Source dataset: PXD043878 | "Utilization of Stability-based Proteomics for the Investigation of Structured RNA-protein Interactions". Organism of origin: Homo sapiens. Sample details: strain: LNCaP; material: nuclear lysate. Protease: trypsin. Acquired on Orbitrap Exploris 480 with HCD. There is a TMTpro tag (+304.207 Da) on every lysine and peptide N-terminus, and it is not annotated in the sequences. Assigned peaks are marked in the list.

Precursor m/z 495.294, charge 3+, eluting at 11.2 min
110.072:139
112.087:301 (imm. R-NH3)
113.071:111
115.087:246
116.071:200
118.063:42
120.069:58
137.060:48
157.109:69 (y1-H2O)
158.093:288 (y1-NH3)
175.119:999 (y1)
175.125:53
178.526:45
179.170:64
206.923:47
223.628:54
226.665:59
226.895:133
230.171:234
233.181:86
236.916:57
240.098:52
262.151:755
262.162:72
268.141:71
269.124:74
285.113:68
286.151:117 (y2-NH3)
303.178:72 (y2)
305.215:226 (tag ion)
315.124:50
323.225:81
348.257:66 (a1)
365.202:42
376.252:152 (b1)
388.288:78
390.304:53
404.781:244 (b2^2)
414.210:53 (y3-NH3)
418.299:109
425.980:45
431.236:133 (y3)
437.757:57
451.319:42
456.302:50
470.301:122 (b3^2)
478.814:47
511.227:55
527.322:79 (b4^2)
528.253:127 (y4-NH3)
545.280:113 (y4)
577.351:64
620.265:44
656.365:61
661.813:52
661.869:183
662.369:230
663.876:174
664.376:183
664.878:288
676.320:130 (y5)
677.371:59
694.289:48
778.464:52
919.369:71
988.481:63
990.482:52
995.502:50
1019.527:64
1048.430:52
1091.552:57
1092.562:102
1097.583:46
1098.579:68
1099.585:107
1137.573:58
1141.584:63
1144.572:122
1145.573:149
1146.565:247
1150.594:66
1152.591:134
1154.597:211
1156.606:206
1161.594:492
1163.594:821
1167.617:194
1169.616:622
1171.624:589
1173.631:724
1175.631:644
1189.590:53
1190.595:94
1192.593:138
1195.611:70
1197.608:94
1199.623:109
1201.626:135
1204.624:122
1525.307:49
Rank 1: AKMNQQR
Match probability: 99%
Other possibilities: none in contention
Mods: only the fixed ones
Elemental formula: C50[13C]14H112N16[15N]4O17S
Monoisotopic mass: 1482.8586 Da
Bond coverage: 6 of 6
Measured neutral mass: 1482.860 Da
Order not shown by the fragments: none